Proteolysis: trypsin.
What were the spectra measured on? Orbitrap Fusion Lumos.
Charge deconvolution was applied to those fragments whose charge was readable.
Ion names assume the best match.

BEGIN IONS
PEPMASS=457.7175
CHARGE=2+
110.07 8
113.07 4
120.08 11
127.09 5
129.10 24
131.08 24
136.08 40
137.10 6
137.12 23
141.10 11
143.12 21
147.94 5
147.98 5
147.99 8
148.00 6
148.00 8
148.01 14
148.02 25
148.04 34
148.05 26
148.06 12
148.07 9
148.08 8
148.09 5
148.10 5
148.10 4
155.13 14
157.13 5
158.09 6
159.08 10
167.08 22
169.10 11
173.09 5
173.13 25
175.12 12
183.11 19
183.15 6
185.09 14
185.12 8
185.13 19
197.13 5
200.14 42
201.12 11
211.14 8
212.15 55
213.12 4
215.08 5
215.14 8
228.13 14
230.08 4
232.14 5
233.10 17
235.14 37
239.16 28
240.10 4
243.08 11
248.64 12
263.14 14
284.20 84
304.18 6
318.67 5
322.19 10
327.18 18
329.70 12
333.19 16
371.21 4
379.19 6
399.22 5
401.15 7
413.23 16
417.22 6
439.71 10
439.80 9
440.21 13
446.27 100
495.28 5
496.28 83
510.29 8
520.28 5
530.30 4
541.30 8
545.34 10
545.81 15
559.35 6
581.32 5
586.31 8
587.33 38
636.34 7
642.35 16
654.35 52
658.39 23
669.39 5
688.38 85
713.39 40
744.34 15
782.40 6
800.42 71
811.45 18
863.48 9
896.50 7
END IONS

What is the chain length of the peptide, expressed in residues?
Residue count: 8.

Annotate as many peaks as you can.
y1 at 185.13 | y2 at 284.20 | y3 at 399.22 | y4 at 496.28 | y4++ at 248.64 | y6 at 654.35 | y6-H2O at 636.34 | y6-H2O++ at 318.67 | b2-H2O at 243.08 | b4-H2O at 401.15 | a2 at 233.10

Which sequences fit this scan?
EMGTPDVR(+10.01)
Confidence in the match: very high, 99%
Alternatives: none close